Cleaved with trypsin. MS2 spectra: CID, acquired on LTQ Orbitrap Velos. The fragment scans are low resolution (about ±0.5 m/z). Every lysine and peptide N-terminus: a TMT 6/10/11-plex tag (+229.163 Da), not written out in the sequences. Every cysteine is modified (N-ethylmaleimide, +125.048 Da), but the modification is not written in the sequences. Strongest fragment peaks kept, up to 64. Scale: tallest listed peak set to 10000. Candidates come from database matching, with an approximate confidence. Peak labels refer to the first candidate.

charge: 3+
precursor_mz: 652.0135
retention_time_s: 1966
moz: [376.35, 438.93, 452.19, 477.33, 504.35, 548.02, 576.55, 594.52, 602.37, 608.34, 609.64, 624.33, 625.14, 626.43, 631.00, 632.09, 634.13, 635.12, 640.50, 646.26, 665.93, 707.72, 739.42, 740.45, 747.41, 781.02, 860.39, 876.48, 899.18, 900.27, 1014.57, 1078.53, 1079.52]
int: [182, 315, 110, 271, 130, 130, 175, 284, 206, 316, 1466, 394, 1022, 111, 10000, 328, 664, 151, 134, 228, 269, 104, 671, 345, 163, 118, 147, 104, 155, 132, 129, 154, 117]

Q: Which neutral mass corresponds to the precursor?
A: In daltons, 1953.019, from (m/z − 1.00728) × 3.

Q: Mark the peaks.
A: 477.33 is y(2), 624.33 is y(3), 739.42 is y(4), 438.93 is y(5)++, 1078.53 is b(7), 608.34 is b(8)++, 665.93 is b(9)++, 646.26 is parent-H2O+++, 740.45 is y(4) isotope, 1079.52 is b(7) isotope

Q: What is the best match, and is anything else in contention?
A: M[+15.9949]QELLM[+15.9949]AHDFTK [99%]

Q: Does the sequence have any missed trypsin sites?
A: Missed cleavages: none.

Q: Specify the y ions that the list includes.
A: y2, y3, y4 and y5.

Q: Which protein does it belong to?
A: EH domain-containing protein 2 (Ehd2, Q8BH64), residues 359 to 370.